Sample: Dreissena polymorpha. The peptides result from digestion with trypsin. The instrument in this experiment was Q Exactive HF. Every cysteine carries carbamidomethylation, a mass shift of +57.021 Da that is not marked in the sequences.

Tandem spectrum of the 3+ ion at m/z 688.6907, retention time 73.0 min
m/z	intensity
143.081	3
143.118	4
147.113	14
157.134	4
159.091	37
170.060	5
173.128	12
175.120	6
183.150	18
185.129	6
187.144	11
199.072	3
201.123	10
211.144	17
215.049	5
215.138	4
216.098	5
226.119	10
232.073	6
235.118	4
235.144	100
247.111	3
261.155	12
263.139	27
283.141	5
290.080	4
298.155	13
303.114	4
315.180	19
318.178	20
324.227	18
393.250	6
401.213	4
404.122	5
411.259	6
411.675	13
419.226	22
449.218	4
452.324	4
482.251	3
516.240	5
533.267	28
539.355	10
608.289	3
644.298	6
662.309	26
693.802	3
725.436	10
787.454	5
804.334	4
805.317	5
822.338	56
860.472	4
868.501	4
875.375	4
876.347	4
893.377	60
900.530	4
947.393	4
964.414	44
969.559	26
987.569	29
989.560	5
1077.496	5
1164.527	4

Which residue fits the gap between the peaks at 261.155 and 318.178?
The peaks are 57.023 apart, matching glycine (G) with residue mass 57.021.

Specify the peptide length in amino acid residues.
18 residues long.

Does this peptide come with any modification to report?
No modification to report.

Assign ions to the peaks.
y1 +K at 147.113, y2 +N at 261.155, y3 +G at 318.178, y4 +T at 419.226, y5 +N at 533.267, y6 +E at 662.309, y7 +C at 822.338, y7^2+ at 411.675, y8 +A at 893.377, y9 +A at 964.414, y10 +L at 1077.496, y11 +S at 1164.527, b2 +YV at 263.139, b3 +W at 449.218, b6 +KPL at 787.454, b7 +L at 900.530, b8 +S at 987.569, y4-H2O at 401.213, y5-NH3 at 516.240, y6-H2O at 644.298, y7-H2O at 804.334, y7-NH3 at 805.317, y8-H2O at 875.375, y8-NH3 at 876.347, y9-NH3 at 947.393, b8-H2O at 969.559, a2 at 235.144, int. AA at 143.081, int. LA-CO at 157.134, int. LS-CO at 173.128, int. PL-CO at 183.150, int. LA at 185.129, int. LS at 201.123, int. PL at 211.144, int. NT at 216.098, int. AC at 232.073, int. CE at 290.080, int. AAC at 303.114, int. WK at 315.180, int. PLL at 324.227, int. CEN at 404.122, int. PLLS at 411.259, int. KPLL at 452.324, Imm-W at 159.091

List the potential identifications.
YVWKPLLSLAACENTGNK 0.99